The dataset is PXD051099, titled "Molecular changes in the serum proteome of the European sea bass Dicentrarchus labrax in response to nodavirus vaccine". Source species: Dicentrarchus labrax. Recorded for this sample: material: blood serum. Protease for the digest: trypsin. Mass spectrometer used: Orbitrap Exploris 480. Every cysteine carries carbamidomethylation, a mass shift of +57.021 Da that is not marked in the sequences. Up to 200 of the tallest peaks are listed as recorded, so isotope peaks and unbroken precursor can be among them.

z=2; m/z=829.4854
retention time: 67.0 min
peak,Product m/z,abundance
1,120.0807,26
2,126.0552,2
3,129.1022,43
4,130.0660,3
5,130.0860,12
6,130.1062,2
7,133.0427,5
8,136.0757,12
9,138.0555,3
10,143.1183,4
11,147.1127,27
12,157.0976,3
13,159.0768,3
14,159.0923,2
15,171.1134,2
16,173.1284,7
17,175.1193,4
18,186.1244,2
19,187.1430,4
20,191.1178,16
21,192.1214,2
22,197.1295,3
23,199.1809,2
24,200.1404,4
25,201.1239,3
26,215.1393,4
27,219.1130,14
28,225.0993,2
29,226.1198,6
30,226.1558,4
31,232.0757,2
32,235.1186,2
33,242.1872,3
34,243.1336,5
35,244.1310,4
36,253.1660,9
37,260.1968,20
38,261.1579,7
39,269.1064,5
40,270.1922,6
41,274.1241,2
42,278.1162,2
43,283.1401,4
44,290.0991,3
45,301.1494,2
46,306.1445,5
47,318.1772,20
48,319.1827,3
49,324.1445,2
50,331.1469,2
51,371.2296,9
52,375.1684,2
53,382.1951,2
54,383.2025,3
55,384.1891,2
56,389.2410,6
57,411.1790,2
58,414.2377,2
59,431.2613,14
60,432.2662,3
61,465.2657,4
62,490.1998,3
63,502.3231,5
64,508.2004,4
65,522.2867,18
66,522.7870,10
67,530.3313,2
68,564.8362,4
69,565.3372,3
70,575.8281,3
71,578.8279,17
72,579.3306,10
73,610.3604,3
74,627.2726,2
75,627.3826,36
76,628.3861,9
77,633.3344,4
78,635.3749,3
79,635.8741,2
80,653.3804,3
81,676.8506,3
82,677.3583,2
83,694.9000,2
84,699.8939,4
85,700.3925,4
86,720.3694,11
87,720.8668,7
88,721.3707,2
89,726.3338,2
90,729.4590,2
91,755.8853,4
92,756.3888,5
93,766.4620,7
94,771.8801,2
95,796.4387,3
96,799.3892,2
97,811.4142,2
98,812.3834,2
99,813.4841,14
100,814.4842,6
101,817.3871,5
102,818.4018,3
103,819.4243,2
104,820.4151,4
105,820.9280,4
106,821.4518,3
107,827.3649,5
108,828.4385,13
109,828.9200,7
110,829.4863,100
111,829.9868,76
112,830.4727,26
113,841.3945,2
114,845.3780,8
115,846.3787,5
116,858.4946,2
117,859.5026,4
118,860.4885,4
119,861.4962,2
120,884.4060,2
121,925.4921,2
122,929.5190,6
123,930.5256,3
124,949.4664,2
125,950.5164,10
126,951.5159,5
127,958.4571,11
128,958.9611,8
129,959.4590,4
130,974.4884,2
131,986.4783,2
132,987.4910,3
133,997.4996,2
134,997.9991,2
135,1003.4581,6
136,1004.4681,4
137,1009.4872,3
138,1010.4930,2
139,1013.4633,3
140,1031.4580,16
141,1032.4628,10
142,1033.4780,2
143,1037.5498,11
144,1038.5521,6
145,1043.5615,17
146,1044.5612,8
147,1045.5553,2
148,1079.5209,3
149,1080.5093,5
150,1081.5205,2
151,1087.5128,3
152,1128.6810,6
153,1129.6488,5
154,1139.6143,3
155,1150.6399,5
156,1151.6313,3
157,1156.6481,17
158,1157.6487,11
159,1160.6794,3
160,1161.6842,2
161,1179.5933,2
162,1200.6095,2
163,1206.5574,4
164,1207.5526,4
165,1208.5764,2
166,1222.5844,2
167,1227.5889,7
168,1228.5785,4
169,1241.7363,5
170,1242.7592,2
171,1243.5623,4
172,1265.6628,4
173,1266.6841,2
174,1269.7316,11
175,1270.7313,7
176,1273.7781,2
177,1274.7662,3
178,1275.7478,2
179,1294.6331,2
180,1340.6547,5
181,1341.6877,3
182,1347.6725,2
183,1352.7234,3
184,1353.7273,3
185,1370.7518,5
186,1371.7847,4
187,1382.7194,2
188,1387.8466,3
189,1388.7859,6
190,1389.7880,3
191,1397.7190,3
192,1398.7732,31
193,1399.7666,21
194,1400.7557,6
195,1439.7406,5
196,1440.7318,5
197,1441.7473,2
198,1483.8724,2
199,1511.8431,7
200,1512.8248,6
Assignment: LRPASQLYNIIEIK [99%]
Mods: none; Elemental formula: C76H128N20O21; Precursor error: -0.0 ppm; Intensity explained: 45%; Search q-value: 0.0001; Order not shown by the fragments: L1-R2, P3-Q6
Identified fragments:
129.1022: y1-H2O
130.0860: y1-NH3
130.1062: y1-H2O isotope
136.0757: imm Y
147.1127: y1
242.1872: y2-H2O
253.1660: b2-NH3
260.1968: y2
270.1922: b2
371.2296: y3-H2O
384.1891: int. PASQ
389.2410: y3
465.2657: b8++
502.3231: y4
522.2867: b9++
522.7870: b9++ isotope
578.8279: b10++
579.3306: b10++ isotope
635.3749: b11++
635.8741: b11++ isotope
653.3804: b6
694.9000: y12++
699.8939: b12++
700.3925: b12++ isotope
729.4590: y6
766.4620: b7
829.4863: precursor++
829.9868: precursor++ isotope
929.5190: b8
930.5256: b8 isotope
1043.5615: b9
1044.5612: b9 isotope
1045.5553: b9 2nd isotope
1139.6143: b10-NH3
1156.6481: b10
1157.6487: b10 isotope
1241.7363: a11
1269.7316: b11
1270.7313: b11 isotope
1370.7518: y12-H2O
1388.7859: y12
1389.7880: y12 isotope
1398.7732: b12
1399.7666: b12 isotope
1483.8724: a13
1511.8431: b13